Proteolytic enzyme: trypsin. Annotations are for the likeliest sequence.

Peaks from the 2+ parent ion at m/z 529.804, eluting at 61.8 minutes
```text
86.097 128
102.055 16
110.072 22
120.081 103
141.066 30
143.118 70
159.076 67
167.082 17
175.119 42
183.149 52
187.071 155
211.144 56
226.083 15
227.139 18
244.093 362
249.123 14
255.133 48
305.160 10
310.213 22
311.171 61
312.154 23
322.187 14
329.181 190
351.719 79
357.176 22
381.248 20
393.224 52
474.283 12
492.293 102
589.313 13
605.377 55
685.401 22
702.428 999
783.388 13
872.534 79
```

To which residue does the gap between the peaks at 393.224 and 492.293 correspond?
Here the gap is 99.069, a match for valine (V) with its residue mass of 99.068.

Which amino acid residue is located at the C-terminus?
R, arginine.

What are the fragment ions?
{"175.119": "y1", "322.187": "y2", "393.224": "y3", "492.293": "y4", "605.377": "y5", "702.428": "y6", "351.719": "y6++", "872.534": "y8", "187.071": "b2", "244.093": "b3", "357.176": "b4", "305.160": "y2-NH3", "474.283": "y4-H2O", "685.401": "y6-NH3", "226.083": "b3-H2O", "159.076": "a2", "329.181": "a4", "183.149": "internal LP-CO", "211.144": "internal LP", "310.213": "internal PLV", "381.248": "internal GLPL", "86.097": "immonium L/I", "102.055": "immonium E", "120.081": "immonium F"}

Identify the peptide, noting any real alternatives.
GEGLPLVAFR (confidence 0.99)